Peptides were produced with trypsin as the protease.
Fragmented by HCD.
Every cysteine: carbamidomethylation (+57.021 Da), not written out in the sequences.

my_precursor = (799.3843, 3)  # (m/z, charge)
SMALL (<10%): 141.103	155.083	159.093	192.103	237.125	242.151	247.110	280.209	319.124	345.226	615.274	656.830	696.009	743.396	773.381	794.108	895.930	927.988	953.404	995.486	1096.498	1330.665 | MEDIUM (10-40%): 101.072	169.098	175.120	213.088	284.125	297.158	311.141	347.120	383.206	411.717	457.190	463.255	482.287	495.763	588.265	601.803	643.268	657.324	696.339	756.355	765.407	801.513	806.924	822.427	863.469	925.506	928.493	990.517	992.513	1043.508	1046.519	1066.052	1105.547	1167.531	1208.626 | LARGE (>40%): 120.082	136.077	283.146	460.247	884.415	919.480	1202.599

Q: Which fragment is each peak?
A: 175.12: y1, 345.23: y3, 482.29: y4, 765.41: y7, 383.21: y7(2+), 822.43: y8, 411.72: y8(2+), 919.48: y9, 460.25: y9(2+), 990.52: y10, 495.76: y10(2+), 1105.55: y11, 1202.60: y12, 601.80: y12(2+), 1330.67: y13, 1043.51: y19(2+), 696.01: y19(3+), 311.14: b2, 953.40: b7, 656.83: y13-18(2+), 657.32: y13-17(2+), 283.15: a2, 141.10: int(PA-28), 155.08: int(PG), 169.10: int(PA), 213.09: int(PD), 242.15: int(LQ), 284.13: int(PDA), 297.16: int(PAQ), 319.12: int(CW-28), 347.12: int(CW), 457.19: int(PAQC), 588.27: int(QCWL), 643.27: int(PAQCW), 756.36: int(PAQCWL), 101.07: Imm-Q, 120.08: Imm-F, 136.08: Imm-Y, 159.09: Imm-W, 696.34: y19(3+)+i

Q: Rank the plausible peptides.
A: YFPAQCWLQPDAPGPGEHGLR, probability 0.99